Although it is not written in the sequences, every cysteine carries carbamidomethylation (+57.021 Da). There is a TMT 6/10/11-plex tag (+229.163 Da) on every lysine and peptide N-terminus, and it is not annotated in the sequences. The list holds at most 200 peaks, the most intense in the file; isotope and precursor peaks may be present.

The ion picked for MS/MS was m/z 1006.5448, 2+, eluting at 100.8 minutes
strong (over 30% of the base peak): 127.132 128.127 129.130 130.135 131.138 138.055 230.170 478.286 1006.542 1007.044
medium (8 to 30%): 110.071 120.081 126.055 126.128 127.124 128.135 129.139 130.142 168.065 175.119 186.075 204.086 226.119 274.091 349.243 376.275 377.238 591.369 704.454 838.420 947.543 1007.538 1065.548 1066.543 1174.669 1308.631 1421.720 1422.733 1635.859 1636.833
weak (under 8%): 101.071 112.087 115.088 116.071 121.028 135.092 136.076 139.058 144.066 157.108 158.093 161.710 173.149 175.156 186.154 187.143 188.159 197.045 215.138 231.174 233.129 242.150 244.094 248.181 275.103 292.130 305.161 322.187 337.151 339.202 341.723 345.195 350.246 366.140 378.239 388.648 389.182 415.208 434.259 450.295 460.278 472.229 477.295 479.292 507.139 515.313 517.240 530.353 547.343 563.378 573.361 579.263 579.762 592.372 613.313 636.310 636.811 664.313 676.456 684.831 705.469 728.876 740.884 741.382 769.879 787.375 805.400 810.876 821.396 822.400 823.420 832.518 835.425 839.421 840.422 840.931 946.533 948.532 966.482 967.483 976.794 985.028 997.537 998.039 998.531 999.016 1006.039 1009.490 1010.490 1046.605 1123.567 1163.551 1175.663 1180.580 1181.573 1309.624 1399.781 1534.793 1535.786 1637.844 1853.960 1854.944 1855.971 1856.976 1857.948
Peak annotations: y1 +R at 175.12 | y2 +F at 322.19 | y4 +YQ at 613.31 | y6 +PQ at 838.42 | y7 +Q at 966.48 | y8 +V at 1065.55 | y9 +D at 1180.58 | y10 +Q at 1308.63 | y11 +I at 1421.72 | y12 +I at 1534.79 | y13 +T at 1635.86 | b1 +F at 377.24 | b2 +T at 478.29 | b3 +I at 591.37 | b4 +I at 704.45 | b5 +Q at 832.52 | b6 +D at 947.54 | b7 +V at 1046.61 | b8 +Q at 1174.67 | b10 +PQ at 1399.78 | y1-H2O at 157.11 | y1-NH3 at 158.09 | y2-NH3 at 305.16 | y6-NH3 at 821.40 | y9-NH3 at 1163.55 | b2-H2O at 460.28 | b3-H2O at 573.36 | a1 at 349.24 | a2 at 450.30 | a3 at 563.38 | a4 at 676.46 | precursor-H2O++ at 997.54 | precursor-NH3++ at 998.04 | precursor++ at 1006.54 | internal TI-CO at 187.14 | internal TI at 215.14 | internal QP at 226.12 | internal IQ at 242.15 | internal QD at 244.09 | internal QY at 292.13 | internal PQY at 389.18 | internal QPQY at 517.24 | internal PQYQF at 664.31 | Imm-Q at 101.07 | Imm-R-NH3 at 112.09 | Imm-F at 120.08 | Imm-Y at 136.08 | tag ion at 230.17 | reporter ion at 126.13 | reporter ion at 127.12 | reporter ion at 127.13 | reporter ion at 128.13 | reporter ion at 128.14 | reporter ion at 129.13 | reporter ion at 129.14 | reporter ion at 130.14 | reporter ion at 130.14 | reporter ion at 131.14 | tag ion iso1 at 231.17 | a1 iso1 at 350.25 | b1 iso1 at 378.24 | b2 iso1 at 479.29 | b3 iso1 at 592.37 | y6-NH3 iso1 at 822.40 | y6 iso1 at 839.42 | y6 iso2 at 840.42 | y7 iso1 at 967.48 | precursor++ iso1 at 1007.04 | precursor++ iso2 at 1007.54 | y8 iso1 at 1066.54 | b8 iso1 at 1175.66 | y9 iso1 at 1181.57 | y10 iso1 at 1309.62 | y11 iso1 at 1422.73 | y12 iso1 at 1535.79
Top hit: FTIIQDVQPQYQFR
Match confidence: almost certain
Other possibilities: none in contention
Mods: only the fixed ones; Molecular formula: C91[13C]4H143N22[15N]O25; Error: +1.0 ppm; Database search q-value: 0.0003

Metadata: The sample material stems from Canis lupus familiaris. Recorded for this sample: material: cerebrospinal fluid. Cleavage enzyme: trypsin. Instrument: Q Exactive Plus.